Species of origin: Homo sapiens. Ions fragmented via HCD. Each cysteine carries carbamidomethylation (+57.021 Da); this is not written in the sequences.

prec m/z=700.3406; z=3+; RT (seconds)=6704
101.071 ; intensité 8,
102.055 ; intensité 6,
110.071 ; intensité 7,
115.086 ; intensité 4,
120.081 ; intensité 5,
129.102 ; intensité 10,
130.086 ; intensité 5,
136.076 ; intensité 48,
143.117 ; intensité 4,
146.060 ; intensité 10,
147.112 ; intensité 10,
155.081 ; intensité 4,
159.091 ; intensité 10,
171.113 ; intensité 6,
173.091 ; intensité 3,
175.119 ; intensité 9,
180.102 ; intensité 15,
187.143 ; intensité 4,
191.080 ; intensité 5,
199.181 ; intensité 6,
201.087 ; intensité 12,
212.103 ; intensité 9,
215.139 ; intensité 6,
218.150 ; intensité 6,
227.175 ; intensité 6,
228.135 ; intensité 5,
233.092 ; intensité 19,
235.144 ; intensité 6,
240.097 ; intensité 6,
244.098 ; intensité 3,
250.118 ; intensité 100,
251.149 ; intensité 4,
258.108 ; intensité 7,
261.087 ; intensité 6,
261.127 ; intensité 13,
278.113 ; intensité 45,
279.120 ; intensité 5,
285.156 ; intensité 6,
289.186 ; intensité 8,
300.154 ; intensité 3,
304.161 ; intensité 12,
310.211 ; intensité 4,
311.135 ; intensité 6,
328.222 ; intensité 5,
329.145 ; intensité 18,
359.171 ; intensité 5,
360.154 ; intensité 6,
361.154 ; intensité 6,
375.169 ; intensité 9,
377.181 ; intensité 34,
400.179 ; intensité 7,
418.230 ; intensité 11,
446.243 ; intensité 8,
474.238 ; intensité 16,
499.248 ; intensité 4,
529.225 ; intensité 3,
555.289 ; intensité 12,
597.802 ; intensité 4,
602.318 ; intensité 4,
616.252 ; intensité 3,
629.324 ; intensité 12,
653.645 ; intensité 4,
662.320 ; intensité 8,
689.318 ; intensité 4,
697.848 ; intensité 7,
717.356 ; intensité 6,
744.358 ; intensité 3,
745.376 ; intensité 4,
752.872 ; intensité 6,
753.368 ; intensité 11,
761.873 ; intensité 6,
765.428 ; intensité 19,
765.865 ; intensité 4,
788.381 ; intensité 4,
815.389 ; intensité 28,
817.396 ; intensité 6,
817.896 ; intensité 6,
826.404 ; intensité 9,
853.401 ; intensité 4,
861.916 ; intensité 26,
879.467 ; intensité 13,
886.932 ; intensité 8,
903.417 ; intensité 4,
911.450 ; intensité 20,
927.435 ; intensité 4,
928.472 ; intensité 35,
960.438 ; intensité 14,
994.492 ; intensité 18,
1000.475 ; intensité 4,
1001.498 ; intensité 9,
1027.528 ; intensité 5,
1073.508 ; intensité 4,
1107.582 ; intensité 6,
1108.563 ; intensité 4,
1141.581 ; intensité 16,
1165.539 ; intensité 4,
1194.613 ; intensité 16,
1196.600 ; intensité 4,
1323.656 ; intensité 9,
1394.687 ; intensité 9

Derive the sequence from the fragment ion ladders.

Taking the precursor at m/z 700.3406 with its charge of 3+, we get a neutral mass of 2098.000 Da.

We read the y series from the C-terminus, starting from water plus a proton (19.018):
y1 147.112: +128.094 = K
y2 218.150: +71.038 = A
y3 289.186: +71.036 = A
y4 418.230: +129.044 = E
y5 555.289: +137.059 = H
y7 765.428: +210.139 = a gap that fits L/I + P (order open)
y8 879.467: +114.039 = N
y9 994.492: +115.025 = D
y10 1107.582: +113.090 = L/I
y11 1194.613: +87.031 = S
y12 1323.656: +129.043 = E
y13 1394.687: +71.031 = A
MH+ exceeds the last y ion by 704.32, corresponding to a stretch of undetermined residues

In the b series, reading runs from the N-terminus and begins at a proton (1.007):
b2 278.113: +277.106 = a gap that fits N + Y (order open)
b3 377.181: +99.068 = V

Given the precursor mass, the b ion at 377.181 and the y ion at 1394.687 break bonds that are 328.15 apart: a stretch of undetermined residues

That gives <277.106>V<328.15>AESLDN<210.139>HEAAK; these steps do not settle the rest. Read L as L or I.

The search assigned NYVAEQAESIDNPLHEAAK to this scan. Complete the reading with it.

- NY: calculated 277.106, observed 277.106
- AEQ: calculated 328.138, observed 328.15
- PL: calculated 210.137, observed 210.139
The whole peptide comes to 2097.997 Da, against 2098.000 measured.

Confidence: high, 99%
Labelled peaks: imm(Q) = 101.071; imm(E) = 102.055; imm(H) = 110.071; y1-H2O = 129.102; y1-NH3 = 130.086; imm(Y) = 136.076; internal VA-CO = 143.117; y1 = 147.112; internal VA = 171.113; internal AE-CO = 173.091; internal AE = 201.087; internal NP = 212.103; y2 = 218.150; internal EQ-H2O = 240.097; a2 = 250.118; internal LH = 251.149; internal EQ = 258.108; b2-NH3 = 261.087; b2 = 278.113; y3 = 289.186; internal VAE = 300.154; internal AEQ-H2O = 311.135; internal AEQ = 329.145; b3-H2O = 359.171; b3-NH3 = 360.154; b3 = 377.181; internal AEQA = 400.179; y4 = 418.230; y5 = 555.289; y11^2 = 597.802; y12^2 = 662.320; y13^2 = 697.848; y14-H2O^2 = 752.872; y14-NH3^2 = 753.368; y14^2 = 761.873; y7 = 765.428; y15-H2O^2 = 817.396; y15-NH3^2 = 817.896; y15^2 = 826.404; y16-NH3^2 = 853.401; y16^2 = 861.916; y8 = 879.467; y17^2 = 911.450; y9 = 994.492; y10 = 1107.582; y11 = 1194.613; y12 = 1323.656; y13 = 1394.687